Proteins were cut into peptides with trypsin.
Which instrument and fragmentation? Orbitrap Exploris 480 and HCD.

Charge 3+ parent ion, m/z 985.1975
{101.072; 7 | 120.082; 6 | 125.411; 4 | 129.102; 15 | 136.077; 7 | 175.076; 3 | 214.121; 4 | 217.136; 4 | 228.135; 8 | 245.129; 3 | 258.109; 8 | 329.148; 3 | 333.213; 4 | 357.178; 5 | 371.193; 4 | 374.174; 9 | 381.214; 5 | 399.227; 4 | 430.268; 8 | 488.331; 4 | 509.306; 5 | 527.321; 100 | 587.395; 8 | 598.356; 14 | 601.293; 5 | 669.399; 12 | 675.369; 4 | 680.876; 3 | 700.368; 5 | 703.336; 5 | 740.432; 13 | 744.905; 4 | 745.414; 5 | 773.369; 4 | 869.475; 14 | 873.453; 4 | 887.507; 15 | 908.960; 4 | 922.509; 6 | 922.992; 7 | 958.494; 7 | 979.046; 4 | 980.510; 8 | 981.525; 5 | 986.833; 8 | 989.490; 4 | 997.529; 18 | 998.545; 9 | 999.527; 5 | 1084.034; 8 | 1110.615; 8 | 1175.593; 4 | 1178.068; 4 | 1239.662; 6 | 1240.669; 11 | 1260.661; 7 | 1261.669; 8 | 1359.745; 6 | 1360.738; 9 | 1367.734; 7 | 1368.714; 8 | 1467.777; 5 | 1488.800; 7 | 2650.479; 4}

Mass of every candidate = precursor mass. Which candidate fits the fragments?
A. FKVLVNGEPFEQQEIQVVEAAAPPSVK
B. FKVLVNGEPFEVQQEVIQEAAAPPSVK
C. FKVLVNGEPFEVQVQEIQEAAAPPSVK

Option C, FKVLVNGEPFEVQVQEIQEAAAPPSVK. Series b and y, matched ions: 11 for A, 14 for B and 16 for C.

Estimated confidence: 99%
Marked peaks: imm Q (101.072), imm F (120.082), y1-H2O (129.102), internal VN (214.121), internal PF-CO (217.136), internal VQ (228.135), internal PF (245.129), internal QE (258.109), internal QEA (329.148), y3 (333.213), internal EVQ (357.178), internal QEI (371.193), internal EPF (374.174), internal PPSV (381.214), y4 (430.268), b4 (488.331), y5-H2O (509.306), y5 (527.321), b5 (587.395), y6 (598.356), y7 (669.399), y13-H2O²⁺ (675.369), internal PFEVQV (700.368), y8 (740.432), y9 (869.475), b8 (887.507), y10-NH3 (980.510), y10 (997.529), y11 (1110.615), y22-NH3²⁺ (1175.593), y12 (1239.662), b11 (1260.661), b11 isotope (1261.669), b12 (1359.745), b12 isotope (1360.738), y13 (1367.734)